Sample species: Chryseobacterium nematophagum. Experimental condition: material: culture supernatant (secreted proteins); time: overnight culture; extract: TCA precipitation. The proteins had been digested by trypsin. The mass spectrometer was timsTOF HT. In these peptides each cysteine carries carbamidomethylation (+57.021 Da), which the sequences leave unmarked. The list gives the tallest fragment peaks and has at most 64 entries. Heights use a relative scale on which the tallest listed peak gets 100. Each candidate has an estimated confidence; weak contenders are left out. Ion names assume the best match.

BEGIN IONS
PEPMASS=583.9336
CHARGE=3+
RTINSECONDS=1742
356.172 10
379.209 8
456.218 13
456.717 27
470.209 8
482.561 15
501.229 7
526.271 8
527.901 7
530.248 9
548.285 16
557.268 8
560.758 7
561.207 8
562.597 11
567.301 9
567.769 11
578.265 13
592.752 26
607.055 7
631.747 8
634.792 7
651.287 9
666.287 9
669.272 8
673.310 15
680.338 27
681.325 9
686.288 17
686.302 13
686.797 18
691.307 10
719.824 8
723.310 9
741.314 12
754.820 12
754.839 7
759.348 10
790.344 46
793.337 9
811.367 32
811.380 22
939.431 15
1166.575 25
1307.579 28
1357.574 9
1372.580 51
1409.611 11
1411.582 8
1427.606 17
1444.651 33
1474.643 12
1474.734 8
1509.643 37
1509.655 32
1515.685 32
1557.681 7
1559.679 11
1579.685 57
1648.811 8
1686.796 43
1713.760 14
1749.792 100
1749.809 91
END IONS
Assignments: 356.172 -> int(AHF) | 379.209 -> b4 | 470.209 -> b8^2 | 526.271 -> b5 | 548.285 -> y5-H2O | 562.597 -> prec-CH4SO^3 | 578.265 -> prec-NH3^3 | 592.752 -> b10^2 | 666.287 -> b11^2 | 673.310 -> b6 | 680.338 -> y6 | 686.288 -> y11^2 | 723.310 -> b12^2 | 754.820 -> y12^2 | 790.344 -> y13^2 | 793.337 -> b14-H2O^2 | 811.380 -> y7 | 939.431 -> b8 | 1307.579 -> y11-CH4SO | 1427.606 -> b12-H2O | 1444.651 -> y12-CH4SO | 1515.685 -> y13-CH4SO | 1579.685 -> y13 | 1749.792 -> prec
Best match: GLAHFM[Oxidation]EHMNFNGTK, near certain
Cleavages seen: 10 of 14
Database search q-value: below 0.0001
Observed mass: 1748.779 Da